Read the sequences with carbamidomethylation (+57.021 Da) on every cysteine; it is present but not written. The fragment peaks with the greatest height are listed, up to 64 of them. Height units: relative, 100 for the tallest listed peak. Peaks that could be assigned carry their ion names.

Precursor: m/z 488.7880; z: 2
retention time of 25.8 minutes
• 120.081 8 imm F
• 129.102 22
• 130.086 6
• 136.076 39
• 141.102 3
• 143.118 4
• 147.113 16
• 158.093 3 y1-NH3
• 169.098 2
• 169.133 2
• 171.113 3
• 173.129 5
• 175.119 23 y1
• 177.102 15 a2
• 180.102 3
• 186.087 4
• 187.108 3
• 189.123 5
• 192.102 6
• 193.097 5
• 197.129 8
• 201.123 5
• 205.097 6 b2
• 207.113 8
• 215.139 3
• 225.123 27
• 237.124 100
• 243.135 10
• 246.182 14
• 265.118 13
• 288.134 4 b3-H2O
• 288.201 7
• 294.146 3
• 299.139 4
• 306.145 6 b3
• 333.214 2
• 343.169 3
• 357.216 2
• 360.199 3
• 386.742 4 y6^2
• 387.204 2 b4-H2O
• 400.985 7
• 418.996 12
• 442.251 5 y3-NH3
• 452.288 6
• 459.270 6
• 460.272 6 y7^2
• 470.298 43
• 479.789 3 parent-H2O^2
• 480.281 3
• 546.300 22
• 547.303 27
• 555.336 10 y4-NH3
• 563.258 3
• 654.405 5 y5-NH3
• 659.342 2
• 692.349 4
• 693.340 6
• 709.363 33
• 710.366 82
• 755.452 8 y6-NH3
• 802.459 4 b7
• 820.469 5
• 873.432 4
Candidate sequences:
1. GFTVIQRR [99%]
Mods: none
Calculated mass: 975.5614 Da
Observed mass: 975.561 Da
Order not fixed by the main ion series: V4-R7
Probable second peptide in the scan: TYYSVNAR, 2+, precursor 487.24. Ions: b2 265.118, y3 360.199, y4 459.270, y5 546.300, y6 709.363

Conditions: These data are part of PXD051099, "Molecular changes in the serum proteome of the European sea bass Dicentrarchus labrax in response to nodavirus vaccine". The biological material was derived from Dicentrarchus labrax. Sample details: material: blood serum. The protease here was trypsin. Instrument for these spectra: Orbitrap Exploris 480.